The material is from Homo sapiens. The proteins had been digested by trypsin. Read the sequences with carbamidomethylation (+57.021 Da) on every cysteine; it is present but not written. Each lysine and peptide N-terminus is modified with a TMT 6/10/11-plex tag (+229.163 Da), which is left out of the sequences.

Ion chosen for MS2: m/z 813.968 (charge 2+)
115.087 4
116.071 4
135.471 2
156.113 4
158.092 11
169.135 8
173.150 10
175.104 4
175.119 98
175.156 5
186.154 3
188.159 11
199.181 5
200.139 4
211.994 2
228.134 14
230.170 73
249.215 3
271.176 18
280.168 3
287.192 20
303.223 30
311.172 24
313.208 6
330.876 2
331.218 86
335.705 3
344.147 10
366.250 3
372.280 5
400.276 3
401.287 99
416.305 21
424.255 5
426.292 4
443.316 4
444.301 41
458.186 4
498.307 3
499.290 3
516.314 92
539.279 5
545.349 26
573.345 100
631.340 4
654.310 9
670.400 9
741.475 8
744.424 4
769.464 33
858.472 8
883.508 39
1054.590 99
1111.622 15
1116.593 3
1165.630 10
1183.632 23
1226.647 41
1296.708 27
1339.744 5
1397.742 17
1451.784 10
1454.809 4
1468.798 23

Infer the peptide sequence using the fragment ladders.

The precursor is at m/z 813.968, its charge is 2+, and its neutral mass is 1625.921 Da.

The y ions, taken from the C-terminus, build up from water plus a proton (19.018):
y1 175.119: +156.101 = R
y3 401.287: +226.168 = tentatively L/I + L/I
y4 516.314: +115.027 = D
y5 631.340: +115.026 = D
y6 744.424: +113.084 = L/I
y7 858.472: +114.048 = N
y9 1054.590: +196.118 = a gap consistent with P + V
y10 1183.632: +129.042 = E
y11 1296.708: +113.076 = L/I
Last y ion to whole peptide (MH+): 330.22 = T with the terminal +229.16

Reading the b ions from the N-terminus, with a proton (1.007) as the start:
b1 331.218: +330.211 = T with the terminal +229.16
b2 444.301: +113.083 = L/I
b3 573.345: +129.044 = E
b4 670.400: +97.055 = P
b5 769.464: +99.064 = V
b6 883.508: +114.044 = N
b8 1111.622: +228.114 = a gap consistent with D + L/I, or E + V
b9 1226.647: +115.025 = D
Interval from the last b ion to the full peptide (MH+ less H2O): 382.27 = residues not identified by this step

These singly charged ions give only part of the sequence: TLEPVNLDD{226.168}R. L is written for L/I.

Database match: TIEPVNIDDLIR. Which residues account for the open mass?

LI weighs 226.168, for the gap of 226.168.
The peptide's calculated mass is 1625.919 Da.

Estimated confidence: confident, 99%
Peak identities: 158.092 -> y1-NH3, 175.119 -> y1, 200.139 -> int NI-CO, 228.134 -> int NI, 230.170 -> intact tag, 271.176 -> y2-NH3, 303.223 -> a1, 311.172 -> int PVN, 331.218 -> b1, 344.147 -> int IDD, 401.287 -> y3, 416.305 -> a2, 424.255 -> int PVNI, 426.292 -> b2-H2O, 444.301 -> b2, 458.186 -> int NIDD, 498.307 -> y4-H2O, 499.290 -> y4-NH3, 516.314 -> y4, 539.279 -> int PVNID, 545.349 -> a3, 573.345 -> b3, 631.340 -> y5, 654.310 -> int PVNIDD, 670.400 -> b4, 741.475 -> a5, 744.424 -> y6, 769.464 -> b5, 858.472 -> y7, 883.508 -> b6, 1054.590 -> y9, 1111.622 -> b8, 1165.630 -> y10-H2O, 1183.632 -> y10, 1226.647 -> b9, 1296.708 -> y11